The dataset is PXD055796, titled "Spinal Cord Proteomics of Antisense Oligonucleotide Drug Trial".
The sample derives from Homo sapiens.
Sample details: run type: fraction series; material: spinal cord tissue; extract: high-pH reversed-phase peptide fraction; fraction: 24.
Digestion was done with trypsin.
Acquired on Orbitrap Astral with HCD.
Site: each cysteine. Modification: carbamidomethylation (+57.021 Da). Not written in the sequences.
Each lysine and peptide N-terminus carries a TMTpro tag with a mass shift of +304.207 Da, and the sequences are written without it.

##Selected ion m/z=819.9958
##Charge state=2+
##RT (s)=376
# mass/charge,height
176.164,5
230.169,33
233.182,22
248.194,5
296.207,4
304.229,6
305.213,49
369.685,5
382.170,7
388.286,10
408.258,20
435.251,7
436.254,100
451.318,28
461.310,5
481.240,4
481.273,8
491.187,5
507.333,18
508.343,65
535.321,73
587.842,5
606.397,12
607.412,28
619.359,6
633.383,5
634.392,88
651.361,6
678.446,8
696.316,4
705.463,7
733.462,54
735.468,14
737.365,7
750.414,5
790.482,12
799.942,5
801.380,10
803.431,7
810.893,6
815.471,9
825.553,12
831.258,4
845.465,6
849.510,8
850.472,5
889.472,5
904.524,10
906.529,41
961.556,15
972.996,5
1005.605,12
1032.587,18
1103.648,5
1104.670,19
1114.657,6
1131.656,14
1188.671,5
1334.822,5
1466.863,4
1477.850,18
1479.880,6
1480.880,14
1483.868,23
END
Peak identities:
tag ion	305.21
a1	408.26
b1	436.25
y1	451.32
a2	507.33
y2	508.34
b2	535.32
a3	606.40
y3	607.41
b3	634.39
y4	678.45
a4	705.46
b4	733.46
y5	735.47
b5	790.48
y6	849.51
b6	904.52
y7	906.53
b7	961.56
y8	1005.61
b8	1032.59
y9	1104.67
b9	1131.66
b10	1188.67
Putative peptide: MVVVGNGAVGK (confidence 99%)
Modifications: only the fixed ones | Elemental formula: C60[13C]14H129N15[15N]4O19S | Calculated mass: 1637.9784 Da | Mass error: -0.8 ppm | Bonds covered: 10 of 10 | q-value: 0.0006 | Protein's organism: Homo sapiens | Precursor neutral mass: 1637.977 Da | Stretches of unproven order: none